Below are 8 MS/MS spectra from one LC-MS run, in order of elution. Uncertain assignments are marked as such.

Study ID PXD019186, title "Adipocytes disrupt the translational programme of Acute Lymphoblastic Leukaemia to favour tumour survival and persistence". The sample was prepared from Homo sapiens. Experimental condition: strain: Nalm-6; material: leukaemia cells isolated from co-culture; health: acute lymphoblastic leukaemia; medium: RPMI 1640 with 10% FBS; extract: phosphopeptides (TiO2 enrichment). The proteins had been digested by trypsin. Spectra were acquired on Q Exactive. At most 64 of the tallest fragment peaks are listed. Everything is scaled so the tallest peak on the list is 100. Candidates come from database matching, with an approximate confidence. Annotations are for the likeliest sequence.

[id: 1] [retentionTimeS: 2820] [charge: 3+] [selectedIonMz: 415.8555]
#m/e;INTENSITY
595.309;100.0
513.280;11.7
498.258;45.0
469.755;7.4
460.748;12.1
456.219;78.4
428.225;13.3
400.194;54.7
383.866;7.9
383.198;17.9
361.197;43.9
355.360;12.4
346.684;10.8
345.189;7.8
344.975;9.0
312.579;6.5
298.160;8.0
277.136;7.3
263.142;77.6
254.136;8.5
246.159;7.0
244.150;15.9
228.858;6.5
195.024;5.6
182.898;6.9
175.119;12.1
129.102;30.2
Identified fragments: 175.12 -> y1 +R, 361.20 -> y2 +W, 498.26 -> y3 +H, 595.31 -> y4 +P, 298.16 -> y4++, 346.68 -> y5++ +P, 456.22 -> b4-H3PO4, 277.14 -> b5-H3PO4++, 345.19 -> a3, 383.20 -> precursor-H3PO4+++
Potential peptides: {"RSET(+79.97)PPHWR": "75%", "RS(+79.97)ETPPHWR": "20%"}
The peaks do not settle the modification site.
From protein: Peptidyl-prolyl cis-trans isomerase G (PPIG, Q13427)

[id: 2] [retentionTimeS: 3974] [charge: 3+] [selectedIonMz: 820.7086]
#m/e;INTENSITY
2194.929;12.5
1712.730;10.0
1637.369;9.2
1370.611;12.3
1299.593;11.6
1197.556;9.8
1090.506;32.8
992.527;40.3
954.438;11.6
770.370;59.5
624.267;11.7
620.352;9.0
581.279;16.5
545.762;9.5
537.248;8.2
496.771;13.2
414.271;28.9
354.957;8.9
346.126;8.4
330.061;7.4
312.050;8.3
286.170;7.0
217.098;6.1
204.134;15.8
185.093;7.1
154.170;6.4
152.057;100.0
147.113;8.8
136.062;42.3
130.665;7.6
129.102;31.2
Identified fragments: 147.11 -> y1 +K, 204.13 -> y2 +G, 414.27 -> y4 +PL, 581.28 -> y5 +S(+79.97), 1090.51 -> y9, 545.76 -> y9++, 770.37 -> b8, 954.44 -> b10 +PS, 1299.59 -> b13 +TED, 1370.61 -> b14 +A, 129.10 -> y1-H2O, 620.35 -> y6-H3PO4, 992.53 -> y9-H3PO4, 496.77 -> y9-H3PO4++, 537.25 -> y9-NH3++, 185.09 -> int. SP, 346.13 -> int. TED
Potential peptides: {"KPGDGEVSPSTEDAPFQHS(+79.97)PLGK": "90%"}
From protein: Germinal-center associated nuclear protein (MCM3AP, O60318)

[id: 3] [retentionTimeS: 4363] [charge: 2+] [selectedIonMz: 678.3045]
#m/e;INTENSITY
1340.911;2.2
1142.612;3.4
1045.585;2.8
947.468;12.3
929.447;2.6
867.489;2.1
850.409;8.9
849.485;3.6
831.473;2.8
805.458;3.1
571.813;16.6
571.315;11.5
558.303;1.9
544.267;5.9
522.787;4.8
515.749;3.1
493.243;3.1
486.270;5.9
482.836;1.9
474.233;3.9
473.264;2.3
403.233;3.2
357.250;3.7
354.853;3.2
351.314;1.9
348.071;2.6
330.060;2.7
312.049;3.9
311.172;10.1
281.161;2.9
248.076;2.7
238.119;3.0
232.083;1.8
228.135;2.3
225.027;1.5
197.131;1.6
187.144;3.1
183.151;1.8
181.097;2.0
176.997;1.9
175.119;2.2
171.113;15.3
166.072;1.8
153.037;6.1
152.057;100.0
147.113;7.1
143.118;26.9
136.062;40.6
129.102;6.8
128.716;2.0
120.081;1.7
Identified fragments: 147.11 -> y1 +K, 357.25 -> y3 +PI, 850.41 -> y7, 947.47 -> y8 +P, 474.23 -> y8++, 171.11 -> b2 +GI, 228.14 -> b3 +G, 129.10 -> y1-H2O, 849.49 -> y8-H3PO4, 929.45 -> y8-H2O, 515.75 -> y9-H3PO4++, 544.27 -> y10-H3PO4++, 311.17 -> b4-H3PO4, 143.12 -> a2
Potential peptides: {"GIGT(+79.97)PPNTT(+79.97)PIK": "80%", "GIGT(+79.97)PPNT(+79.97)TPIK": "20%"}
The peaks do not settle the modification site.
From protein: Histone-lysine N-methyltransferase NSD2 (NSD2, O96028)

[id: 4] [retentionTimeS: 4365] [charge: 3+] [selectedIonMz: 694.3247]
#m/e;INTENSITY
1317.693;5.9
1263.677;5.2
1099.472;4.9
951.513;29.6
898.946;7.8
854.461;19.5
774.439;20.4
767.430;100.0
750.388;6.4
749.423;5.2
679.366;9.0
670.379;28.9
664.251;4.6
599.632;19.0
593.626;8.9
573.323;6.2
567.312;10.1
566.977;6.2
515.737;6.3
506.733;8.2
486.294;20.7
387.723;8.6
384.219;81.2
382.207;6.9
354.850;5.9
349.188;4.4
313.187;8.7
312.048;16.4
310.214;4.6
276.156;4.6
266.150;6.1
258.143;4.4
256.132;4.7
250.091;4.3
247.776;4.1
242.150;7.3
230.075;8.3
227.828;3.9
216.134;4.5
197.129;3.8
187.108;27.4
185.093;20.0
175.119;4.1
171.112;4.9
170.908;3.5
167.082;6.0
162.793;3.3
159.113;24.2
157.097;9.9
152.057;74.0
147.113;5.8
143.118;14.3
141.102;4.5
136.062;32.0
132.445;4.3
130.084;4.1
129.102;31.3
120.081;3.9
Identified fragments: 147.11 -> y1 +K, 276.16 -> y2 +E, 486.29 -> y4 +PL, 573.32 -> y5 +S, 670.38 -> y6 +P, 767.43 -> y7 +P, 384.22 -> y7++, 854.46 -> y8 +S, 951.51 -> y9 +P, 187.11 -> b2 +VS, 129.10 -> y1-H2O, 130.08 -> y1-NH3, 258.14 -> y2-H2O, 749.42 -> y7-H2O, 567.31 -> y11-H3PO4++, 1317.69 -> y13-H3PO4, 898.95 -> y17-H3PO4++, 266.15 -> b3-H2O, 159.11 -> a2, 157.10 -> int. SP-CO, 167.08 -> int. SP-H2O, 185.09 -> int. SP, 216.13 -> int. SK, 313.19 -> int. PSK
Potential peptides: {"VSPSKS(+79.97)PSLS(+79.97)PSPPSPLEK": "70%", "VSPS(+79.97)KSPSLS(+79.97)PSPPSPLEK": "15%", "VSPSKSPS(+79.97)LS(+79.97)PSPPSPLEK": "5%"}
The peaks do not settle the modification site.
From protein: Microtubule-associated protein 1B (MAP1B, P46821)

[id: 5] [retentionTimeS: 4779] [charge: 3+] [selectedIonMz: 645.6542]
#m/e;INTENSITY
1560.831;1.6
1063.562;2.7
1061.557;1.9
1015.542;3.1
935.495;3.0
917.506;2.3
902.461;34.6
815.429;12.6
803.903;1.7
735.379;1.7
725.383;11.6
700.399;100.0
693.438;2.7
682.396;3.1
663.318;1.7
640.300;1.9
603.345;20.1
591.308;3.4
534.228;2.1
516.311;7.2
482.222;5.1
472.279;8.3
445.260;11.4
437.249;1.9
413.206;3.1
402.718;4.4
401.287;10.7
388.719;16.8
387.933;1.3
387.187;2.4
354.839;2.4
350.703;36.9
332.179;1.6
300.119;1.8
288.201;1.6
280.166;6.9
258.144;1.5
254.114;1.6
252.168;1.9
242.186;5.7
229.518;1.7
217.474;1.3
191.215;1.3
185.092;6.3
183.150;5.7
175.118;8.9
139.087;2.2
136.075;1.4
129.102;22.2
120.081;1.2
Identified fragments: 175.12 -> y1 +R, 288.20 -> y2 +I, 401.29 -> y3 +I, 516.31 -> y4 +D, 603.35 -> y5 +S, 700.40 -> y6 +P, 350.70 -> y6++, 815.43 -> y7 +D, 902.46 -> y8 +S, 1015.54 -> y9 +L, 640.30 -> y11++ +S(+79.97)P, 242.19 -> b2 +IK, 472.28 -> b4 +TE, 591.31 -> y11-H3PO4++, 725.38 -> b7-H3PO4, 185.09 -> int. PS, 300.12 -> int. SDP, 413.21 -> int. PLSD
Potential peptides: {"IKTEPSS(+79.97)PLSDPSDIIR": "98%"}
From protein: Zinc finger and BTB domain-containing protein 21 (ZBTB21, Q9ULJ3)

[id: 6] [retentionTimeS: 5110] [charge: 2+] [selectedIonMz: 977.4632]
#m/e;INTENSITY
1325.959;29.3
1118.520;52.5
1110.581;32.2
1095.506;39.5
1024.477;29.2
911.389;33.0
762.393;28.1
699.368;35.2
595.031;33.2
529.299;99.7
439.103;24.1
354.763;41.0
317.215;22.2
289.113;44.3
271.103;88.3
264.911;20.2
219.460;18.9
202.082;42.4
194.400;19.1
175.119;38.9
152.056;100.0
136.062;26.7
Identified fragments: 317.22 -> y3 +AVK, 529.30 -> y5 +PD, 911.39 -> y8 +NTS(+79.97), 1024.48 -> y9 +I, 1095.51 -> y10 +A, 202.08 -> b2 +SN, 289.11 -> b3 +S, 699.37 -> y7-H3PO4, 271.10 -> b3-H2O
Potential peptides: {"SNSLSEQLAINTS(+79.97)PDAVK": "85%"}
From protein: FK506-binding protein 15 (FKBP15, Q5T1M5)

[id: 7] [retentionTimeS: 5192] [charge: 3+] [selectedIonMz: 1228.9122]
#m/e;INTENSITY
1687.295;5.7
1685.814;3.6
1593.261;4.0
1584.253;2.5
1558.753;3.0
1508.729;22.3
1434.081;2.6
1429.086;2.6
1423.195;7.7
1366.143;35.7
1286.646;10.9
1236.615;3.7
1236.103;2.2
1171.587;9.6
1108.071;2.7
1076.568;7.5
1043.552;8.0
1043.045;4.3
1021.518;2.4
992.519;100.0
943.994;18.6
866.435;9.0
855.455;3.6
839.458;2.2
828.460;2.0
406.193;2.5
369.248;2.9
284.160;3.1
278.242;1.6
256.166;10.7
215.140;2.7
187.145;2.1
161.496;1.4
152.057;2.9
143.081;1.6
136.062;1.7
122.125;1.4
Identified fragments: 866.44 -> y7, 1076.57 -> y9 +PI, 943.99 -> y16++, 992.52 -> y17++ +P, 1043.05 -> y18++ +T, 1171.59 -> y20++ +EQ, 1236.10 -> y21++ +E, 1286.65 -> y22++ +T, 1423.20 -> y24++ +LC(+57.02), 1508.73 -> y26++ +GN, 215.14 -> b2 +IT, 284.16 -> b3-H3PO4, 855.46 -> b9-H3PO4, 187.15 -> a2, 1043.55 -> y18++ isotope, 1236.62 -> y21++ isotope
Potential peptides: {"ITS(+79.97)VSTGNLC(+57.02)TEEQTPPPRPEAYPIPTQTYTR": "45%", "ITSVS(+79.97)TGNLC(+57.02)TEEQTPPPRPEAYPIPTQTYTR": "25%", "ITSVST(+79.97)GNLC(+57.02)TEEQTPPPRPEAYPIPTQTYTR": "15%"}
The peaks do not settle the modification site.
From protein: Afadin (AFDN, P55196)

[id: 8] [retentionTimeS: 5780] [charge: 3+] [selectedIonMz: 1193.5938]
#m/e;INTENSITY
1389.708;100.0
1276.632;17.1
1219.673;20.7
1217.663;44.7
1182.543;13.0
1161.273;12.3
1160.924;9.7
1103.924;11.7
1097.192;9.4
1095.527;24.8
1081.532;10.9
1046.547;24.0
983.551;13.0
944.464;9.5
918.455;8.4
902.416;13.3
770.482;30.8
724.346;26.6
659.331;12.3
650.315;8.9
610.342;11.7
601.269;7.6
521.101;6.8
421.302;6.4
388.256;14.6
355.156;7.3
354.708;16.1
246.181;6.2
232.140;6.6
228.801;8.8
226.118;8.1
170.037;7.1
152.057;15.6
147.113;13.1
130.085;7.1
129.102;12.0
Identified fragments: 147.11 -> y1 +K, 246.18 -> y2 +V, 388.26 -> y4 +AA, 770.48 -> y8, 1081.53 -> y11 +SGS(+79.97), 659.33 -> y13++ +HV, 918.46 -> y18++, 1095.53 -> y21++ +PQE, 1276.63 -> b12, 1389.71 -> b13 +I, 129.10 -> y1-H2O, 130.09 -> y1-NH3, 983.55 -> y11-H3PO4, 1219.67 -> y13-H3PO4, 610.34 -> y13-H3PO4++, 1046.55 -> y21-H3PO4++, 1160.92 -> precursor-H3PO4+++, 226.12 -> int. PQ
Potential peptides: {"GDPQQQSITHIAIPQEAYNAVHVSGS(+79.97)PTALAAVK": "75%", "GDPQQQSITHIAIPQEAYNAVHVS(+79.97)GSPTALAAVK": "15%"}
The peaks do not settle the modification site.
From protein: Transcriptional regulator QRICH1 (QRICH1, Q2TAL8)